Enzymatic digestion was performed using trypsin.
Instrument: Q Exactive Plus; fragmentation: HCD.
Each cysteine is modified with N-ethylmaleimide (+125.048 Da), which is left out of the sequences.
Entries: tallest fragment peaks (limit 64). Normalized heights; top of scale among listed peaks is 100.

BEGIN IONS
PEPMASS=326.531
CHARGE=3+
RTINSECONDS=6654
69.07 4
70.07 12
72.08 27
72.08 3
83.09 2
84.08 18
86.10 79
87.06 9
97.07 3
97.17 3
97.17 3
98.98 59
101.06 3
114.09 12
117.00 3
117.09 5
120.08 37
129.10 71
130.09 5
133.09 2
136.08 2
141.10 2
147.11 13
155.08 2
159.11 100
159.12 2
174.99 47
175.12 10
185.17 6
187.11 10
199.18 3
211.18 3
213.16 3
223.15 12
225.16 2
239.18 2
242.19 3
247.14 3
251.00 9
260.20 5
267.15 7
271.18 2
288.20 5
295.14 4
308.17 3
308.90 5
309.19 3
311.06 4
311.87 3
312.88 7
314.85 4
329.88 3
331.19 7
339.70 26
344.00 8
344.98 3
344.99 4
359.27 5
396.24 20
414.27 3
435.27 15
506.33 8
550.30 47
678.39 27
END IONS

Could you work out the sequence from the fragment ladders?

Taking the precursor at m/z 326.531 with its charge of 3+, we get a neutral mass of 976.571 Da.

y ladder, read from the C-terminal end, beginning with water plus a proton (19.018):
y1 175.12: +156.10 = R
y2 288.20: +113.08 = L/I
y3 435.27: +147.07 = F
y4 550.30: +115.03 = D
y5 678.39: +128.09 = K
MH+ - last y ion: 299.19 = an unassigned stretch

That gives [299.19]KDFLR; these steps do not settle the rest. L stands for leucine or isoleucine, which have the same mass.

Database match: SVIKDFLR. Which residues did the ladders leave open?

299.19 Da is SVI, whose residues add up to 299.185.
The whole peptide comes to 976.571 Da, against 976.571 measured.

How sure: almost certain
Fragment matches:
immonium V 72.08
immonium K-17 84.08
immonium L/I 86.10
immonium F 120.08
a2 159.11
y1 175.12
int(VI-28) 185.17
b2 187.11
int(VI) 213.16
int(IK) 242.19
y2-17 271.18
y2 288.20
y5-17^2 331.19
y5^2 339.70
y6^2 396.24
y3 435.27
y4 550.30
y5 678.39